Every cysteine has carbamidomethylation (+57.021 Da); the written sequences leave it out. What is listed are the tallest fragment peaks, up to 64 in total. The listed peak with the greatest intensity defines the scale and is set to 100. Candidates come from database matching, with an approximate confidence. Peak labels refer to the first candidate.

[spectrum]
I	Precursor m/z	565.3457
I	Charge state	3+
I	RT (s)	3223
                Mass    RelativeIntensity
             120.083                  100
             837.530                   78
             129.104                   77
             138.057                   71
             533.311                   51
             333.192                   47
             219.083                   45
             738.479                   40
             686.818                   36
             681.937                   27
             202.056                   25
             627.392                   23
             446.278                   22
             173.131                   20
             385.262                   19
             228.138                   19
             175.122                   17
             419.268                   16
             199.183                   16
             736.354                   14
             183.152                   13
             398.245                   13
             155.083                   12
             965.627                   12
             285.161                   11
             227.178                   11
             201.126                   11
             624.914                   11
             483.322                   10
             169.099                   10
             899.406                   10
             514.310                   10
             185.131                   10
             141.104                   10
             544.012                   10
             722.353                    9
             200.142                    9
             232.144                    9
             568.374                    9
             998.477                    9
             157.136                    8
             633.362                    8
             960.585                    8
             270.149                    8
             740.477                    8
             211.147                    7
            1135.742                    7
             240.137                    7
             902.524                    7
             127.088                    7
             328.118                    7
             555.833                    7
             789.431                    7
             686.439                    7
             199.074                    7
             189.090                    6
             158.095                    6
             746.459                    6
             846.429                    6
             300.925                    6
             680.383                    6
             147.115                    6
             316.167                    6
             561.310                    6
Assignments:
175.122  y1 +R
385.262  y3 +PI
514.310  y4 +E
627.392  y5 +I
740.477  y6 +I
837.530  y7 +P
419.268  y7²⁺
965.627  y8 +K
483.322  y8²⁺
1135.742  y10 +GI
568.374  y10²⁺
624.914  y11²⁺ +L
681.937  y12²⁺ +N
738.479  y13²⁺ +I
219.083  b2 +AM(+15.99)
158.095  y1-NH3
155.083  b2-CH4SO
544.012  precursor-CH4SO³⁺
285.161  int NLG
398.245  int INLG
Match: AM(+15.99)INLGIKPIIEPIR
Probability: 99%
Theoretical neutral mass: 1692.9960 Da | Error: +11.3 ppm | Explained intensity: 34% | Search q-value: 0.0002 | Residues whose order the peaks leave open: A1-M2, G6-I7, P13-I14

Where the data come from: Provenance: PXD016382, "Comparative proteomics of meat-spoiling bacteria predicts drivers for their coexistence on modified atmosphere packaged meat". Sample conditions: material: bacterial cells; medium: meat simulation medium; time: exponential growth phase. The proteins underwent trypsin digestion. Instrument and fragmentation method: Q Exactive HF-X, HCD.